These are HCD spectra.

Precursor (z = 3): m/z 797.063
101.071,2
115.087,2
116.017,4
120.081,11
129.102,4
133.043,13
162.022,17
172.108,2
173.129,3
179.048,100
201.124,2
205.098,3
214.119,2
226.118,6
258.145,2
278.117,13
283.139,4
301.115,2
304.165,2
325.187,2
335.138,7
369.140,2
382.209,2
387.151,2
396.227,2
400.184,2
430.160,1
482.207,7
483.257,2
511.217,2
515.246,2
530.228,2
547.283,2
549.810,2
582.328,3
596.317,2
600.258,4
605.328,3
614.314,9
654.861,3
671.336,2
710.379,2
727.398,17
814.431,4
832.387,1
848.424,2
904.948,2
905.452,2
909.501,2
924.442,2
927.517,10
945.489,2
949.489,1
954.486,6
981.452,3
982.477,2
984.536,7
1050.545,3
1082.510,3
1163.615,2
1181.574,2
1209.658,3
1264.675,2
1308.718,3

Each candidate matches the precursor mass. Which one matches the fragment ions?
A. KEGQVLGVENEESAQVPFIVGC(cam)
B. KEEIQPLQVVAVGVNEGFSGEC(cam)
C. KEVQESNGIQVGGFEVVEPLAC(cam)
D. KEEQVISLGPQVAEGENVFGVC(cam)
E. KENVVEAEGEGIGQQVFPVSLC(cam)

The peptide is KEEQVISLGPQVAEGENVFGVC(cam) (D). Count of matched b and y ions: 3 for A, 2 for B, 3 for C, 17 for D and 3 for E.

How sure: very strong, 99%
Identified fragments: 179.048: y1 | 727.398: b6 | 133.043: C(cam) immonium | 278.117: y2 | 120.081: F immonium | 927.517: b8 | 614.314: b5 | 482.207: y4 | 984.536: b9 | 335.138: y3 | 226.118: internal-PQ | 954.486: b18++ | 814.431: b7 | 283.139: internal-GPQ | 605.328: b11++ | 1308.718: b12 | 173.129: internal-IS-CO | 654.861: b12++ | 205.098: internal-FG | 1209.658: b11 | 101.071: Q immonium | 258.145: b2 | 515.246: b4 | 304.165: internal-VFG | 400.184: internal-GENV | 909.501: b8-H2O | 905.452: b17++ M+1 | 325.187: internal-PQV | 387.151: internal-EEQ | 596.317: b11-H2O++ | 301.115: internal-GEN | 945.489: b18-H2O++ | 201.124: internal-IS | 710.379: b6-NH3 | 369.140: internal-EEQ-H2O | 396.227: internal-LGPQ | 382.209: internal-GPQV | 904.948: b17++ | 214.119: internal-NV | 430.160: internal-EGEN